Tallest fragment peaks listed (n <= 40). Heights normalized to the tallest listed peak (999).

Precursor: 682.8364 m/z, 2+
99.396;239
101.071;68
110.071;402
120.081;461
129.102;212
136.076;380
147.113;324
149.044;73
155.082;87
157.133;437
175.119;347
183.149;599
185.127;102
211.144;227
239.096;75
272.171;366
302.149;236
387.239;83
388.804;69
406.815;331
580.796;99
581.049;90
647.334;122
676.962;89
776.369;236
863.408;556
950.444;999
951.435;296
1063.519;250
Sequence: FGPLSSEMMIPR
How sure: high, 99%
Next best: nothing close
Chemical formula: C60H97N15O17S2
Monoisotopic mass: 1363.6628 Da
Bond coverage: 8 of 11
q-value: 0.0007
Peak assignments:
- y8, 950.444
- int. PL-CO, 183.149
- y7, 863.408
- immonium F, 120.081
- y2, 272.171
- y1, 175.119
- y9, 1063.519
- y6, 776.369
- b3, 302.149
- int. PL, 211.144
- y5, 647.334
- y10++, 580.796
- int. GP, 155.082

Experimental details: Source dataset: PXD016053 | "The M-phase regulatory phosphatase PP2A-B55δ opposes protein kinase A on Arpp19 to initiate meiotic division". Species: Xenopus laevis. The protein sample was treated with trypsin for digestion. Acquisition was done on Q Exactive Plus.